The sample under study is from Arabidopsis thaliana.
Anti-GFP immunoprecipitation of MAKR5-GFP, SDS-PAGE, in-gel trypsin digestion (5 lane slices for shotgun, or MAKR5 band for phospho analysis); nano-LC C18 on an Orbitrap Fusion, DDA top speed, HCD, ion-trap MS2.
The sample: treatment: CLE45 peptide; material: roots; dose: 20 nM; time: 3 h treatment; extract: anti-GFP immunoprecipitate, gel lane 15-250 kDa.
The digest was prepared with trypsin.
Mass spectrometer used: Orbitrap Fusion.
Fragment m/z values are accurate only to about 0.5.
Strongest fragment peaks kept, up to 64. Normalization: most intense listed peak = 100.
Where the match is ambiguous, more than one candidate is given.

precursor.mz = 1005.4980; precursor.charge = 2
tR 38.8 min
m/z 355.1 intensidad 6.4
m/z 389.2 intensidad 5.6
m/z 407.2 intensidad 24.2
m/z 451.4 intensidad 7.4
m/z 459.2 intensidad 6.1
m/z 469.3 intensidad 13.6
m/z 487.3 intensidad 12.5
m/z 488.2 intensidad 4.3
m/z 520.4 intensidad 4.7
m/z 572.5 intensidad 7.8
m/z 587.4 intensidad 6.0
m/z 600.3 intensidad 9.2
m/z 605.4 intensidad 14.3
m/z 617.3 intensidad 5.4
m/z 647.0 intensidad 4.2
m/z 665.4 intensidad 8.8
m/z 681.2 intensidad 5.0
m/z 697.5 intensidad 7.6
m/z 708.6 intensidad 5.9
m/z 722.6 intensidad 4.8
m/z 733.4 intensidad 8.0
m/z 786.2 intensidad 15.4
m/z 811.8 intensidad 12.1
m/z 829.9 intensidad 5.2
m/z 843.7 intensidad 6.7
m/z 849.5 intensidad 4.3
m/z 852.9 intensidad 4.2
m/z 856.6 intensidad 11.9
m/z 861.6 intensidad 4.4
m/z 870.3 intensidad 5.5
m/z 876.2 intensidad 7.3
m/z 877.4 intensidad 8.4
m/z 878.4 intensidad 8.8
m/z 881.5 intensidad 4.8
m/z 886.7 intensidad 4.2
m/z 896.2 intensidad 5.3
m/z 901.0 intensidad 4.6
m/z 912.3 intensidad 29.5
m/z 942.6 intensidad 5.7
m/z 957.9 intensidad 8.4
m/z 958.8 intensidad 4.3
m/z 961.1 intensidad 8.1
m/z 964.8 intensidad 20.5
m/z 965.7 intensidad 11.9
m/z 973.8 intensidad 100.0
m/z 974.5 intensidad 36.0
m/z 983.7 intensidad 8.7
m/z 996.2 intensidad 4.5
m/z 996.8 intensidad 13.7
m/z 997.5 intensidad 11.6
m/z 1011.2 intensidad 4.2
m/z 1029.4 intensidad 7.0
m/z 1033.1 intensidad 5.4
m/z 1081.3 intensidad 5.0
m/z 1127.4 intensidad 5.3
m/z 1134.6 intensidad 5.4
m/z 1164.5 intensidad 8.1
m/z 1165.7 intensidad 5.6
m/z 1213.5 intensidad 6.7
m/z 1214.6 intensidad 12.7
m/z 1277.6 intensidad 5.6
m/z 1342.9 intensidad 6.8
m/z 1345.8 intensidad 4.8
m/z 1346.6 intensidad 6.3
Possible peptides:
  RM[Oxidation]DFVPDESAIKTDEIK, probability 98%
Calculated mass: 2008.9776 Da
Error: +1.9 ppm
Cleavages seen: 6 of 16
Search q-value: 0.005
Order not fixed by the main ion series: R1-V5, P6-D7, E8-A10, T13-D14, E15-K17
Assigned peaks:
y3: 389.2
y4-NH3: 487.3
y4-NH3 iso1: 488.2
y5-H2O: 587.4
y5: 605.4
b5: 665.4
y6: 733.4
a7: 849.5
b7: 877.4
prec-H2O(2+): 996.8
b10: 1164.5
b10 iso1: 1165.7
b11: 1277.6
y12: 1345.8